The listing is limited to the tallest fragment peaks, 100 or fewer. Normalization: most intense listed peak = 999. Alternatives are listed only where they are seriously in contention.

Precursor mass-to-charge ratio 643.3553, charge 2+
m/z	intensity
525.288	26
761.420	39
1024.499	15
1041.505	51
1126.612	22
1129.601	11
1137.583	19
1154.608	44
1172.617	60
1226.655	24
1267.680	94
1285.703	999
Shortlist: {"RPRDKQMELL": "90%"}
Mods: none
Calculated mass: 1284.6972 Da
Precursor error: -0.9 ppm
Share of listed intensity explained: 84%
Cleavages seen: 3 of 9
Protein: Protein HTATIP2 (HTATIP2, Q9BUP3)
Protein positions: 216-225
Species: Homo sapiens
Observed mass: 1284.696 Da
Residues the ladder does not order: P2-D4, K5-L9
Peak identities: 525.288 b(4), 761.420 y(6), 1024.499 b(8)-NH3, 1126.612 a(9), 1129.601 y(9), 1137.583 b(9)-NH3, 1154.608 b(9), 1285.703 prec

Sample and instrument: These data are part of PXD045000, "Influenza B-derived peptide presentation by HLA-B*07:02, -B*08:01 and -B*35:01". The sample was taken from Homo sapiens. Conditions of this sample: strain: C1R.B*07:02; material: B-lymphoblastoid cells; genotype: transfected with HLA-B*07:02; treatment: uninfected; extract: HLA class I peptides immunopurified with W6/32 antibody; fraction: pool 7. No protease was added before measurement. Analysis was carried out on Q Exactive.